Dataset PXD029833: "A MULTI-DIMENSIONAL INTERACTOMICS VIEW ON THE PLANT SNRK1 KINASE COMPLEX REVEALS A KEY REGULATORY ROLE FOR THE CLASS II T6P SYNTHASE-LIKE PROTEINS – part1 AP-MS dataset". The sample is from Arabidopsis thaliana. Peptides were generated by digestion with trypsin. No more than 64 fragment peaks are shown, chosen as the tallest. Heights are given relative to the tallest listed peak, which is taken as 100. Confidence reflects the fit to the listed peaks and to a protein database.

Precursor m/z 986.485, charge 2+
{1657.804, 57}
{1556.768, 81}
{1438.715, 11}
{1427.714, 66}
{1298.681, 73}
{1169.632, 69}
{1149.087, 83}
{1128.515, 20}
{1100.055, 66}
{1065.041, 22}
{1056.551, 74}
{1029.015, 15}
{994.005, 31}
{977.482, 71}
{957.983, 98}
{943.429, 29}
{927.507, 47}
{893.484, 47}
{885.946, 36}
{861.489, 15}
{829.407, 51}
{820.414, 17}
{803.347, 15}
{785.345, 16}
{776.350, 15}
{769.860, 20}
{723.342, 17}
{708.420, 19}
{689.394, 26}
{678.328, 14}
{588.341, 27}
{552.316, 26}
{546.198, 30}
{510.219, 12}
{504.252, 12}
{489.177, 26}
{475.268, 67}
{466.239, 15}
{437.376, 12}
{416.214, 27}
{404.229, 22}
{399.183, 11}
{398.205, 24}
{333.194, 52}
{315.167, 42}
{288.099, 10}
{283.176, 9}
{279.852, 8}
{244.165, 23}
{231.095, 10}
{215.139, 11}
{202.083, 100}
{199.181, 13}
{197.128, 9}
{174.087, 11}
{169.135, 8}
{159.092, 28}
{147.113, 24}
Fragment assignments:
147.113	y1
333.194	y2
404.229	y3
475.268	y4
689.394	y6
927.507	y8
1056.551	y9
1169.632	y10
1298.681	y11
1427.714	y12
1556.768	y13
1657.804	y14
829.407	y14²⁺
885.946	y15²⁺
202.083	b2
315.167	b3
416.214	b4
803.347	b7
820.414	y14-H2O²⁺
398.205	b4-H2O
399.183	b4-NH3
1128.515	b10-H2O
174.087	a2
977.482	parent-H2O²⁺
197.128	internal LT-H2O
215.139	internal LT
159.092	imm(W)
Possible peptides:
* SNLTEEELETHTIAAWK (99%)
Modifications: none
Molecular formula: C86H134N22O31
Bond coverage: 13 of 16
Observed mass: 1970.955 Da